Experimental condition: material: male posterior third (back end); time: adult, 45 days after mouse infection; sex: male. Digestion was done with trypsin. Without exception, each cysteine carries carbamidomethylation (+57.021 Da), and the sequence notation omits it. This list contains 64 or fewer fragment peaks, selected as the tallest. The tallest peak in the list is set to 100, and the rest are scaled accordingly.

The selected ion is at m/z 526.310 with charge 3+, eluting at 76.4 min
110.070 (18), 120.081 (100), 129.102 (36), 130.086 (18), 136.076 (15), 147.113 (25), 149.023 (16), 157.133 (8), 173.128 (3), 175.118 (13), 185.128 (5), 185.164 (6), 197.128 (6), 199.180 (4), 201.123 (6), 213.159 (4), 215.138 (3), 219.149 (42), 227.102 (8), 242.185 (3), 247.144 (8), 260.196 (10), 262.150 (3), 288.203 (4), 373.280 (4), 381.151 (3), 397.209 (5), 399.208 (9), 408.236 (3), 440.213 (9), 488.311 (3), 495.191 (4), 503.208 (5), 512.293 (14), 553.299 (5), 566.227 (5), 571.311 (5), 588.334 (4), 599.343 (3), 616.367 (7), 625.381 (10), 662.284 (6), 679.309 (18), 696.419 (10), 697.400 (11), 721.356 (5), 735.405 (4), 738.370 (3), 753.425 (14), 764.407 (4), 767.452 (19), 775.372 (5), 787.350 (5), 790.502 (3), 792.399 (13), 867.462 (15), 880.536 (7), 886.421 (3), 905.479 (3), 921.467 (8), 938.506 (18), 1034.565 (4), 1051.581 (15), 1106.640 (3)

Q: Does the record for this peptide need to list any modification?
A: Negative.

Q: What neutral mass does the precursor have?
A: 1575.908 Da, where the mass equals 3 times (m/z − 1.00728).

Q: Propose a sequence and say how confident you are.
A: LKGTAPEIAAIIHSR
Estimated probability: 0.99

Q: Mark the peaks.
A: 767.452 y(7), 110.070 H immonium, 512.293 y(4), 175.118 y(1), 697.400 b(7), 696.419 y(6), 625.381 y(5), 399.208 y(3), 880.536 y(8), 1106.640 y(10), 262.150 y(2), 242.185 b(2)

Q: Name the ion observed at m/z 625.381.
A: The peak at m/z 625.381 is the ion y(5), which here means the last 5 residues (IIHSR), charge 1+.

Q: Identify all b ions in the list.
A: b2 and b7.

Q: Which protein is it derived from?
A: Galectin domain-containing protein (A0A3Q0KNB5), residues 601 to 615; it is shared, with other genes numbering 1.

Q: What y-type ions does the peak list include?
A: y1, y2, y3, y4, y5, y6, y7, y8 and y10.